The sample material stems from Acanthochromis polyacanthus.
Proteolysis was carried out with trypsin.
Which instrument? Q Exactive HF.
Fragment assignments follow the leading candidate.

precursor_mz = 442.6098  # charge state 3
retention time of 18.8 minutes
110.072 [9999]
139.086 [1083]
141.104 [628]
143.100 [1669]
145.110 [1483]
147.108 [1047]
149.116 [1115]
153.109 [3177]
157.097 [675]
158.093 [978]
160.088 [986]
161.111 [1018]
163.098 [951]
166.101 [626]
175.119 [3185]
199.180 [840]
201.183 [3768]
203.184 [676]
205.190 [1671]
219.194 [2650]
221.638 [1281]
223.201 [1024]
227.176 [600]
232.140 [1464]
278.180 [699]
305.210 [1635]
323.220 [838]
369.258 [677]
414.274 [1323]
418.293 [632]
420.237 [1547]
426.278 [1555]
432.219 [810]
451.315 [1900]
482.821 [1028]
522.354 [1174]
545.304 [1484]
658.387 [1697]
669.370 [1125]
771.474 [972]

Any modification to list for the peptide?
Yes. To report: an iTRAQ 8-plex tag on the N-terminus.

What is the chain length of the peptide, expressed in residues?
Residue count: 9.

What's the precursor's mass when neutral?
The neutral mass is 1324.808 Da, from (m/z − 1.00728) × 3.

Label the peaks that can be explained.
ion	m/z
y1 +R	175.119
y2 +G	232.140
y4 +AE	432.219
y5 +L	545.304
y6 +I	658.387
y7 +I	771.474
b1 2+ +(+304.21)-H	221.638
b2 2+ +I	278.180
y1-NH3	158.093
a1	414.274
imm. H	110.072
cleaved tag	305.210

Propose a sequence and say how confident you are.
(+304.21)-HIIILAEGR
Match confidence: 0.99

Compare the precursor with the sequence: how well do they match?
Calculated m/z 442.6117 implies an error of -4.4 ppm.

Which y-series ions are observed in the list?
y1, y2, y4, y5, y6 and y7.

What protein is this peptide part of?
adenosylhomocysteinase (A0A3Q1GSM9), residues 336 to 344.

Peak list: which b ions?
b1 and b2.